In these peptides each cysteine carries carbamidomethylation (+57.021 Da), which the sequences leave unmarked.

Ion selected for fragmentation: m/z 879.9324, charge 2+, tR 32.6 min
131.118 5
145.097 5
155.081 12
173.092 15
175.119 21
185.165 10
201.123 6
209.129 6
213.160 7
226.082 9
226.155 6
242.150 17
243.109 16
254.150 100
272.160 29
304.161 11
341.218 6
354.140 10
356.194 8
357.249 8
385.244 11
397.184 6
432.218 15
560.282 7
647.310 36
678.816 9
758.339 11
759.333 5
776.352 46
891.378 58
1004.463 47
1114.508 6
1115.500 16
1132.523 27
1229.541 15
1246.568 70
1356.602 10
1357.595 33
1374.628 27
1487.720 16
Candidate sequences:
- ATVLQNQLDESQQER (0.99)
PTMs: none
Molecular formula: C71H119N23O29
Calculated mass: 1757.8544 Da
Error: -2.4 ppm
Explained intensity: 94%
Cleavages seen: 13 of 14
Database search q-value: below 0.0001
Organism: Homo sapiens
Measured neutral mass: 1757.850 Da
Residues the ladder does not order: A1-T2
Ions assigned: 145.097 (a2), 155.081 (b2-H2O), 173.092 (b2), 175.119 (y1), 185.165 (VL-CO internal), 201.123 (TV internal), 213.160 (VL internal), 242.150 (LQ internal), 243.109 (QN internal), 254.150 (b3-H2O), 272.160 (b3), 304.161 (y2), 341.218 (VLQ internal), 356.194 (LQN internal), 357.249 (a4), 385.244 (b4), 432.218 (y3), 560.282 (y4), 647.310 (y5), 678.816 (y11-H2O(2+)), 758.339 (y6-H2O), 759.333 (y6-NH3), 776.352 (y6), 891.378 (y7), 1004.463 (y8), 1114.508 (y9-H2O), 1115.500 (y9-NH3), 1132.523 (y9), 1229.541 (y10-NH3), 1246.568 (y10), 1356.602 (y11-H2O), 1357.595 (y11-NH3), 1374.628 (y11), 1487.720 (y12)

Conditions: Sample source (organism): Homo sapiens. Sample details: strain: Flp-In T-REx HEK293; material: cell lysate; genotype: stable expression of EGFP-CALCOCO1; treatment: bait: EGFP-CALCOCO1; extract: GFP immunoprecipitate. Enzyme used for proteolysis: trypsin. Fragment spectra were generated by HCD and measured on Q Exactive.